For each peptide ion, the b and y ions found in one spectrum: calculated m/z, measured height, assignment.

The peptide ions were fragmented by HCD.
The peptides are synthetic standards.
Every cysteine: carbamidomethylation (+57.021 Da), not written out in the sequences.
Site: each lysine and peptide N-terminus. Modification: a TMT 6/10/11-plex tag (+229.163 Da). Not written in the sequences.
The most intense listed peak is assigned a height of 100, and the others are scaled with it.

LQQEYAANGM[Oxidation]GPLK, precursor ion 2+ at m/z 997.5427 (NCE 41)
343.254  89 = b1
376.276  100 = y1
471.313  86 = b2
489.360  7 = y2
586.413  35 = y3
599.371  51 = b3
643.434  58 = y4
728.414  88 = b4
847.491  3 = y6
891.477  48 = b5
961.534  2 = y7
962.514  38 = b6
1033.552  21 = b7
1147.594  13 = b8
1204.616  8 = b9

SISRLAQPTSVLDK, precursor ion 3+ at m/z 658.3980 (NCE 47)
317.202  32 = b1
337.213  21 = b4^2
376.276  100 = y1
393.755  2 = b5^2
429.274  9 = b6^2
430.286  34 = b2
491.303  36 = y2
493.303  17 = b7^2
517.318  19 = b3
541.830  4 = b8^2
592.353  11 = b9^2
604.387  31 = y3
635.869  13 = b10^2
673.419  9 = b4
685.404  3 = b11^2
703.455  8 = y4
772.454  2 = y12^2
786.503  3 = b5
790.487  9 = y5
799.459  3 = b13^2
857.541  13 = b6
891.535  4 = y6
985.599  7 = b7
988.588  7 = y7
1187.683  2 = y9

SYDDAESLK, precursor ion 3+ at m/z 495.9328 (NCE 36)
376.276  100 = y1
480.266  32 = b2
489.360  43 = y2
576.392  76 = y3
595.292  28 = b3
705.434  23 = y4
710.319  48 = b4
776.472  3 = y5
781.357  15 = b5
910.399  3 = b6

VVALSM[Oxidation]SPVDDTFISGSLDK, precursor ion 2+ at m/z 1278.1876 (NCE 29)
329.239  37 = b1
376.276  100 = y1
428.307  50 = b2
491.303  16 = y2
499.344  62 = b3
604.387  10 = y3
612.428  71 = b4
691.419  10 = y4
699.460  39 = b5
748.440  26 = y5
811.927  2 = y13^2
835.472  56 = y6
846.496  22 = b6
933.528  39 = b7
948.556  17 = y7
1029.019  2 = y17^2
1064.538  1 = y18^2
1095.625  14 = y8
1114.072  2 = y19^2
1129.649  8 = b9
1196.672  40 = y9
1244.676  25 = b10
1311.699  43 = y10
1359.703  18 = b11
1426.726  14 = y11
1460.750  4 = b12
1525.795  3 = y12
1607.819  7 = b13
1622.848  45 = y13
1709.880  23 = y14
1720.903  10 = b14
1807.935  3 = b15
1856.915  5 = y15
1943.947  10 = y16
1951.988  2 = b17

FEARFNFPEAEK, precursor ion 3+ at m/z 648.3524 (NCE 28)
367.213  34 = b4^2
376.276  48 = y1
377.239  11 = b1
401.729  64 = y5^2
475.263  20 = y6^2
497.769  34 = b6^2
505.318  16 = y2
506.281  57 = b2
571.303  46 = b7^2
576.355  64 = y3
619.830  12 = b8^2
684.351  77 = b9^2
705.398  27 = y4
719.388  100 = y10^2
783.909  23 = y11^2
784.391  38 = b11^2
802.451  100 = y5
949.519  11 = y6

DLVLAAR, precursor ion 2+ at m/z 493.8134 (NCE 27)
175.119  100 = y1
246.156  4 = y2
317.193  6 = y3
345.197  37 = b1
430.277  11 = y4
458.281  18 = b2
529.346  14 = y5
557.350  38 = b3
642.430  29 = y6
670.434  34 = b4
741.471  45 = b5
812.508  35 = b6

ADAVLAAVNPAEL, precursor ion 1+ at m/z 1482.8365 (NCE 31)
301.207  4 = b1
416.234  23 = b2
429.234  8 = y4
487.271  23 = b3
543.277  2 = y5
586.340  53 = b4
699.424  59 = b5
770.461  85 = b6
841.498  100 = b7
940.567  57 = b8
1054.609  44 = b9
1151.662  2 = b10
1222.699  2 = b11
1351.742  3 = b12

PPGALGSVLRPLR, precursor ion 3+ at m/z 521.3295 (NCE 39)
175.119  75 = y1
271.182  5 = y4^2
288.203  3 = y2
327.223  5 = b1
327.724  4 = y5^2
385.256  44 = y3
420.774  3 = y7^2
449.285  7 = y8^2
481.297  28 = b3
505.827  6 = y9^2
541.357  6 = y4
552.334  100 = b4
569.856  8 = y11^2
589.366  20 = b10^2
618.383  76 = y12^2
637.893  5 = b11^2
654.441  4 = y5
665.418  16 = b5
694.435  38 = b12^2
722.440  16 = b6
809.472  17 = b7
840.541  2 = y7
897.563  7 = y8
908.540  5 = b8
1010.647  2 = y9
1138.705  4 = y11
1235.758  14 = y12

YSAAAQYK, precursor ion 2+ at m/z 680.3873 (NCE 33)
376.276  76 = y1
393.234  73 = b1
480.266  43 = b2
539.339  53 = y2
551.303  51 = b3
622.340  60 = b4
667.398  42 = y3
693.377  47 = b5
738.435  53 = y4
809.472  38 = y5
821.435  56 = b6
880.509  38 = y6
967.541  100 = y7
984.499  33 = b7

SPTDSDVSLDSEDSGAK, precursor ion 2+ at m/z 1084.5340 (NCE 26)
317.202  49 = b1
376.276  18 = y1
447.313  7 = y2
504.334  8 = y3
591.366  66 = y4
630.330  100 = b4
706.393  17 = y5
832.389  39 = b6
922.468  58 = y7
926.437  24 = y16^2
931.457  12 = b7
1037.495  9 = y8
1237.611  15 = y10
1246.600  32 = b10
1336.679  25 = y11
1538.738  27 = y13
1577.702  19 = b13

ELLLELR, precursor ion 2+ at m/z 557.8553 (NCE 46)
175.119  100 = y1
288.203  78 = y2
359.213  51 = b1
417.246  5 = y3
472.297  77 = b2
530.330  8 = y4
585.381  84 = b3
643.414  7 = y5
698.465  26 = b4
756.498  11 = y6
827.508  14 = b5